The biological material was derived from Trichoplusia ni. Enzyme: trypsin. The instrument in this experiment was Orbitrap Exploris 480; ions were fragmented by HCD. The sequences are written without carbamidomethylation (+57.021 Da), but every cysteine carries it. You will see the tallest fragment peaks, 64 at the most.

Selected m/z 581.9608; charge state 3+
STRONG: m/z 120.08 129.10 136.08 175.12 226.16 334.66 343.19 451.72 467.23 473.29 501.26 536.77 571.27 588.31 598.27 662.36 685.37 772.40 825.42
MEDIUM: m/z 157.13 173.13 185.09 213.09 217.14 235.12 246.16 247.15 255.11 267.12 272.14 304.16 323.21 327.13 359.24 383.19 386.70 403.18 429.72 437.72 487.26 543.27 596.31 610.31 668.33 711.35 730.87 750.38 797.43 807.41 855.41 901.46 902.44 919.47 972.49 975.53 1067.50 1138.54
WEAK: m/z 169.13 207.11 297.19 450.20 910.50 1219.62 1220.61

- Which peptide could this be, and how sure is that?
  KQIEYYFSPDNLAR 99%

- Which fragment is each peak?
  175.12 y1+, 246.16 y2+, 359.24 y3+, 473.29 y4+, 588.31 y5+, 685.37 y6+, 343.19 y6++, 772.40 y7+, 386.70 y7++, 919.47 y8+, 662.36 b5+, 825.42 b6+, 972.49 b7+, 901.46 y8-H2O+, 902.44 y8-NH3+, 451.72 y8-NH3++, 807.41 b6-H2O+, 797.43 a6+, 185.09 SP internal, 213.09 PD internal, 327.13 YY internal, 120.08 imm(F), 136.08 imm(Y)

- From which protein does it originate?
  La-related protein 1-like (LOC113508673, A0A7E5X2W4), residues 466 to 479.